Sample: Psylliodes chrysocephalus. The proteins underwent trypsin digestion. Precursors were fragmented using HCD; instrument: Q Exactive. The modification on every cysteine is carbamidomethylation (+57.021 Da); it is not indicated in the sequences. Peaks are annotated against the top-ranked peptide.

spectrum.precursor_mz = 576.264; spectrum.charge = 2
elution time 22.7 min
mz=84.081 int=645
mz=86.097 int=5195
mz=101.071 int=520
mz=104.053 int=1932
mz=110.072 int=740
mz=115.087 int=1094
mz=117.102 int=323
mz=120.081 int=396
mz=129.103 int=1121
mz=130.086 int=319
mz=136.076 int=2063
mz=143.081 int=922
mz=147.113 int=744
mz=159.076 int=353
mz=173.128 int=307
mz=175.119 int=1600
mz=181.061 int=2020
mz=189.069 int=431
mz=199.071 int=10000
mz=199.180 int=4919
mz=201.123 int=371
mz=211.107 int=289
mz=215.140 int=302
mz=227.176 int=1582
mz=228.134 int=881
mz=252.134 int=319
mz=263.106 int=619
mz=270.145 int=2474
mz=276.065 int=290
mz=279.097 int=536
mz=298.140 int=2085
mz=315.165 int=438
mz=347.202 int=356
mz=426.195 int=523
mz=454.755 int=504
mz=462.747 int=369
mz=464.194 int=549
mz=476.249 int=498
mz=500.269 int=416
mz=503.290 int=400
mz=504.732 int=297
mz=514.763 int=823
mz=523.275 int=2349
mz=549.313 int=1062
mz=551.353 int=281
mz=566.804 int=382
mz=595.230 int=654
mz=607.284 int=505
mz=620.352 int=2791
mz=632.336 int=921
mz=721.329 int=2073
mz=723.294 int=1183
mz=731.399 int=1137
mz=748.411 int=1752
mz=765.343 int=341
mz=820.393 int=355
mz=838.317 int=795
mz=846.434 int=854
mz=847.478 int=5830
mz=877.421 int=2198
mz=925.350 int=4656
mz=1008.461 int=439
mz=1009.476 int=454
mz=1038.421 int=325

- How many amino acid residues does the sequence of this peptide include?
  Length: 9 residues.

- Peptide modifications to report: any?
  No, none.

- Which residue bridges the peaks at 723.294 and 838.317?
  The separation is 115.023, consistent with aspartate (D) at residue mass 115.027.

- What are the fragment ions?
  [(175.119, "y(1)+ +R"), (464.194, "y(3)+ +CE"), (595.230, "y(4)+ +M"), (723.294, "y(5)+ +Q"), (838.317, "y(6)+ +D"), (925.350, "y(7)+ +S"), (1038.421, "y(8)+ +L"), (227.176, "b(2)+ +LL"), (199.180, "a(2)+"), (86.097, "imm L/I"), (101.071, "imm Q"), (104.053, "imm M")]

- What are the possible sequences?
  LLSDQMCER, probability 0.99